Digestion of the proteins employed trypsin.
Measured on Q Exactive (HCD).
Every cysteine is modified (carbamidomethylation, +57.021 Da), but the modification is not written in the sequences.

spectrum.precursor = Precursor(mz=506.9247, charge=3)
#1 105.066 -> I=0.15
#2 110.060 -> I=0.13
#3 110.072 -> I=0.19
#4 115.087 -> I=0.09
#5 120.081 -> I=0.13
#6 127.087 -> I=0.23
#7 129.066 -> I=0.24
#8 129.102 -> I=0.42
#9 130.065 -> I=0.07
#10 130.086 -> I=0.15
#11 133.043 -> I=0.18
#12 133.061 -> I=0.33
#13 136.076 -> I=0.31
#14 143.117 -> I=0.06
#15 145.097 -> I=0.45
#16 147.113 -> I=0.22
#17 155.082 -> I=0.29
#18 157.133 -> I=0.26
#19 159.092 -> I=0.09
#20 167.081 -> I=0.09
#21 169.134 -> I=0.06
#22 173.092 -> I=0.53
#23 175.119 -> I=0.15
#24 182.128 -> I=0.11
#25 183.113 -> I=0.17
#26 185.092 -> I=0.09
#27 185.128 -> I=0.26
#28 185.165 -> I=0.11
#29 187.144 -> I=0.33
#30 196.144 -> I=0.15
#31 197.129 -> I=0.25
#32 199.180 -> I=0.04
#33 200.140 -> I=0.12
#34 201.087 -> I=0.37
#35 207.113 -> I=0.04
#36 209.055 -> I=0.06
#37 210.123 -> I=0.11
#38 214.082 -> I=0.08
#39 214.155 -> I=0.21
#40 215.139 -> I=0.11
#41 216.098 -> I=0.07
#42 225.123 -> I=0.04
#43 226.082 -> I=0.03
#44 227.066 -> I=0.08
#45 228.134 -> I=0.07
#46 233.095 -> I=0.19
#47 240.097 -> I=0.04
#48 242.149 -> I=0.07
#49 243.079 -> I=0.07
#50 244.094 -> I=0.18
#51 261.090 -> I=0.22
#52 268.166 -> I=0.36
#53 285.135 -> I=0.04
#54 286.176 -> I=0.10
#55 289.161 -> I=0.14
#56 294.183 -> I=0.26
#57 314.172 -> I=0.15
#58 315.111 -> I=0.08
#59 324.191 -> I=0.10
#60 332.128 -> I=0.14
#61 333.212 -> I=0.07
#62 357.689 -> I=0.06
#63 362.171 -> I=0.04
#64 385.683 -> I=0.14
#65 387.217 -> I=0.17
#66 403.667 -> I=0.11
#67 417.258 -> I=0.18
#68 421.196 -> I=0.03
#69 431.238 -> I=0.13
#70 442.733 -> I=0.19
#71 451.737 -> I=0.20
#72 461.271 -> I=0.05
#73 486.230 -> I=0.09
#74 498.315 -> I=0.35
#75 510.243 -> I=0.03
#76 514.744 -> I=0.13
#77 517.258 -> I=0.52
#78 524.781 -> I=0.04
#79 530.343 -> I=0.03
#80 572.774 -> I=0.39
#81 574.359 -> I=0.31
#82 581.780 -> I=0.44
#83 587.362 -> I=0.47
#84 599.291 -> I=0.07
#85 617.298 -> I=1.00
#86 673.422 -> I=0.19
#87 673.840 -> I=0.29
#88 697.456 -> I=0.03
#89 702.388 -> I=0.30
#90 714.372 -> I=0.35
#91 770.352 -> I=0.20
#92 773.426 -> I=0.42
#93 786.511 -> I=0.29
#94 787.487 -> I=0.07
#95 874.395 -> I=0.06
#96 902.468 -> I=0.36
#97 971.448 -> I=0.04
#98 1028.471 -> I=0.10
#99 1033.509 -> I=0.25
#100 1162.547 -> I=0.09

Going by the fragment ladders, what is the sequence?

The precursor's neutral mass is 1517.752 Da, given m/z 506.9247 and charge 3+.

The y ions, taken from the C-terminus, build up from water plus a proton (19.018):
y1 175.119: +156.101 = R
y2 289.161: +114.042 = N
y3 417.258: +128.097 = K
y4 530.343: +113.085 = L/I
y5 587.362: +57.019 = G
y6 702.388: +115.026 = D
y7 773.426: +71.038 = A
y8 902.468: +129.042 = E
y9 1033.509: +131.041 = M
y10 1162.547: +129.038 = E
From the last y ion to the intact peptide (MH+): 356.21 = an unassigned stretch

b ions read from the N-terminal end; the starting point is a proton (1.007):
b2 173.092: +172.085 = perhaps A + T (order unknown)
b3 286.176: +113.084 = L/I
b? 617.298: +331.122 = an unassigned stretch

b 286.176 plus y 1162.547 differs from the neutral mass plus two protons by 71.04 = A

Result: {172.085}LAEMEADGLKNR, incomplete where a mass is shown. I and L are not distinguished.

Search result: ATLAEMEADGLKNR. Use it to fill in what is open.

172.085 Da is AT, whose residues add up to 172.085.
Total: 1517.751 Da calculated, 1517.752 Da from the precursor.

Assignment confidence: almost certain
Interpreted peaks: y1 (175.119) | y2 (289.161) | y3 (417.258) | y4 (530.343) | y5 (587.362) | y5^2 (294.183) | y6 (702.388) | y7 (773.426) | y7^2 (387.217) | y8 (902.468) | y8^2 (451.737) | y9 (1033.509) | y9^2 (517.258) | y10 (1162.547) | y10^2 (581.780) | y12^2 (673.840) | b2 (173.092) | b3 (286.176) | b6 (617.298) | y8-18^2 (442.733) | y10-18^2 (572.774) | b2-18 (155.082) | b3-18 (268.166) | b6-18 (599.291) | a2 (145.097) | int. LA-28 (157.133) | int. LA (185.128) | int. TL-28 (187.144) | int. TL-18 (197.129) | int. AE (201.087) | int. TL (215.139) | int. EM-28 (233.095) | int. EM-18 (243.079) | int. ADG (244.094) | int. EM (261.090) | int. LAE (314.172) | int. AEM (332.128)